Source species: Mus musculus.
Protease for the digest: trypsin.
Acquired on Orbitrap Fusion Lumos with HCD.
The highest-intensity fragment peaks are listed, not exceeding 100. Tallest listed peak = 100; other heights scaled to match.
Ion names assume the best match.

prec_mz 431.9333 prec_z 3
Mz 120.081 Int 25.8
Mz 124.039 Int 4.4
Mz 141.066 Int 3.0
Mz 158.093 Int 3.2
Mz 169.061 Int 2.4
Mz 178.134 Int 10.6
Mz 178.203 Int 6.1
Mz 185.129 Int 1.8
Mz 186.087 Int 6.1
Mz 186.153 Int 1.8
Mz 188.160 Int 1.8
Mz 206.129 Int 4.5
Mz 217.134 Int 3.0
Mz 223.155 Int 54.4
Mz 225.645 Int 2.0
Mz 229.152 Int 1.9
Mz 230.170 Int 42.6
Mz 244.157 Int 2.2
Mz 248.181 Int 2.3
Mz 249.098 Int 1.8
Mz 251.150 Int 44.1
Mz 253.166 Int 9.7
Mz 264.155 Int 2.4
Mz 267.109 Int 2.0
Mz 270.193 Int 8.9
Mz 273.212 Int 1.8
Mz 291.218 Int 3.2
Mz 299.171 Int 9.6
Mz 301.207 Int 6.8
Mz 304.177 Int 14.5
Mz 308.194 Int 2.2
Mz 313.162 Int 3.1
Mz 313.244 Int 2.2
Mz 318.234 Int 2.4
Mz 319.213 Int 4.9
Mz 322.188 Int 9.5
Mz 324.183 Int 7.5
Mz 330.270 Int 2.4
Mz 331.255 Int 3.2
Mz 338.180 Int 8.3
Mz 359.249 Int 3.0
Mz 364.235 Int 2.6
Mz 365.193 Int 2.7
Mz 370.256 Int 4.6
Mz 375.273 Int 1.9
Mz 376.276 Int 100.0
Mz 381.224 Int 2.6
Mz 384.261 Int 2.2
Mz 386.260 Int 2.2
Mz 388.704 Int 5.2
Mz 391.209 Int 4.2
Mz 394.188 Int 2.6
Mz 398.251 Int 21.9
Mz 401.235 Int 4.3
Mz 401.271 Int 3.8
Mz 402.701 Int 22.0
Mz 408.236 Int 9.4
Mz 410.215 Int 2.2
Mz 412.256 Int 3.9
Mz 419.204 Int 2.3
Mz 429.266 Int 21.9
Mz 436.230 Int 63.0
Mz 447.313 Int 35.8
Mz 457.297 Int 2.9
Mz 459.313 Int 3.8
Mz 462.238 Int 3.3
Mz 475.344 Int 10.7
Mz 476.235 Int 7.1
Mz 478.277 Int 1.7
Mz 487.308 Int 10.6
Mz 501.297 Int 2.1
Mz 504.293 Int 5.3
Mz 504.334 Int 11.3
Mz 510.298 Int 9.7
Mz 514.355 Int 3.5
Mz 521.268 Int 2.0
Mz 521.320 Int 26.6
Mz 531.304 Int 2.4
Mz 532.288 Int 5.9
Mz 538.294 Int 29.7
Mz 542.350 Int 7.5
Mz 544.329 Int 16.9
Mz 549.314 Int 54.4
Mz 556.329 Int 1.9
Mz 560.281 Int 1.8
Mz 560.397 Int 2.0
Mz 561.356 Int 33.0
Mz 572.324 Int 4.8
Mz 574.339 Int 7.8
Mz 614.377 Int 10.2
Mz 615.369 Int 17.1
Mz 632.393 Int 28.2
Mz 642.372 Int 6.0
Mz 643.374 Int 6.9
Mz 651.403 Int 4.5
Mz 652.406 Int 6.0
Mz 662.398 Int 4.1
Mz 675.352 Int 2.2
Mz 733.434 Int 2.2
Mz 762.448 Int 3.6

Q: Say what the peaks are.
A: 158.093 (int AN-CO) | 185.129 (int IA) | 186.087 (int AN) | 223.155 (a2) | 230.170 (whole tag) | 251.150 (b2) | 299.171 (int IAN) | 304.177 (b3-H2O) | 322.188 (b3) | 359.249 (y1-NH3) | 376.276 (y1) | 408.236 (a4) | 412.256 (int IANL) | 419.204 (b4-NH3) | 436.230 (b4) | 447.313 (y2) | 521.320 (a5) | 531.304 (b5-H2O) | 532.288 (b5-NH3) | 544.329 (y3-NH3) | 549.314 (b5) | 561.356 (y3) | 615.369 (y4-NH3) | 632.393 (y4) | 662.398 (b6) | 733.434 (b7)

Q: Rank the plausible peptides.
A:
1. HIANLLANAK(tmt), 99%

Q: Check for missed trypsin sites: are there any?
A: Count: 0.

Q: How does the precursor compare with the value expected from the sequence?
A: Calculated m/z: 431.9329; error: +1.0 ppm.